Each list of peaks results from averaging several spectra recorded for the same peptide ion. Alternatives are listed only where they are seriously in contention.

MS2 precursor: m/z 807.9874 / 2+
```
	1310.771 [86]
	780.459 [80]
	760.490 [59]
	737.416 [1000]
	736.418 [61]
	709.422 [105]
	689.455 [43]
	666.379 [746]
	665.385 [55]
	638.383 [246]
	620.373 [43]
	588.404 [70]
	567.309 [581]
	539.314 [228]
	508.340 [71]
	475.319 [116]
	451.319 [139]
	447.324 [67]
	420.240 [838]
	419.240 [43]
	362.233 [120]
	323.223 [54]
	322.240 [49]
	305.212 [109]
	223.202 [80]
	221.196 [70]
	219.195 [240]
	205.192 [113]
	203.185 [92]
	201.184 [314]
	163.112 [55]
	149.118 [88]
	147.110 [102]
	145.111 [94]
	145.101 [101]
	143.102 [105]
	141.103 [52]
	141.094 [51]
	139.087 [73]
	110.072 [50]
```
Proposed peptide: (itraq8)-GLLTAFAEGK(itraq8) [very likely, 90%]
Modifications: an iTRAQ 8-plex tag on the N-terminus and an iTRAQ 8-plex tag on K10; Molecular formula: C60[13C]14H123N17[15N]2O20; Theoretical neutral mass: 1613.9602 Da; Cleavages seen: 7 of 9; Taxon: Escherichia coli
Ion assignments:
- 305.212: intact tag
- 362.233: b1
- 419.240: y5-H2O^2+
- 447.324: a2
- 451.319: y1
- 475.319: b2
- 508.340: y2
- 588.404: b3
- 689.455: b4
- 760.490: b5

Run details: The origin of the sample is Escherichia coli. Fragmentation | HCD.